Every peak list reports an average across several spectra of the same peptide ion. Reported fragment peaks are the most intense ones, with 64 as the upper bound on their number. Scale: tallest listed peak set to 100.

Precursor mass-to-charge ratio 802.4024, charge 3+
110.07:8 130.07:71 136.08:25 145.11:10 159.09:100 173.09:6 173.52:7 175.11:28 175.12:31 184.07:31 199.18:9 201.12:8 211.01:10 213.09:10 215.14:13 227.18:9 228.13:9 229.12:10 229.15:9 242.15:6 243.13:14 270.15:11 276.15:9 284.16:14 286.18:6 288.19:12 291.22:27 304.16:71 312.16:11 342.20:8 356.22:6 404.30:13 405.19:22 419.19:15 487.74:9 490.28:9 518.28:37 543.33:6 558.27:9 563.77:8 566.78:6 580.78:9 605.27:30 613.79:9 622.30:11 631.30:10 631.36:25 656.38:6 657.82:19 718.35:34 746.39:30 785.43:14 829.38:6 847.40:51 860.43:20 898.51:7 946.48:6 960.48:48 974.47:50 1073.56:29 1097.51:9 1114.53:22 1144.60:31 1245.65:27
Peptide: [iTRAQ4plex]-MEILDNNWTALLELWDER, high
Modified residues: an iTRAQ 4-plex tag on the N-terminus; Formula: C105[13C]3H165N26[15N]O33S; Share of listed intensity explained: 62%; Bond coverage: 16 of 17; Residues whose order the peaks leave open: M1-E2
What each peak is: y1 at 175.12 | y2 at 304.16 | y3 at 419.19 | y4 at 605.27 | y5 at 718.35 | y6 at 847.40 | y7 at 960.48 | y8 at 1073.56 | y9 at 1144.60 | y10 at 1245.65 | b2 at 405.19 | b3 at 518.28 | b4 at 631.36 | b5 at 746.39 | b6 at 860.43 | b7 at 974.47 | y6-H2O at 829.38 | a3 at 490.28 | a7 at 946.48 | internal TA at 173.09 | internal IL-CO at 199.18 | internal LD-CO at 201.12 | internal EI-CO at 215.14 | internal IL at 227.18 | internal LD at 229.12 | internal EI at 243.13 | internal TAL at 286.18 | internal ILD at 342.20 | internal EIL at 356.22 | Imm-W at 159.09 | tag ion at 145.11

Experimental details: Species of origin: Plasmodium falciparum. Acquired with HCD fragmentation.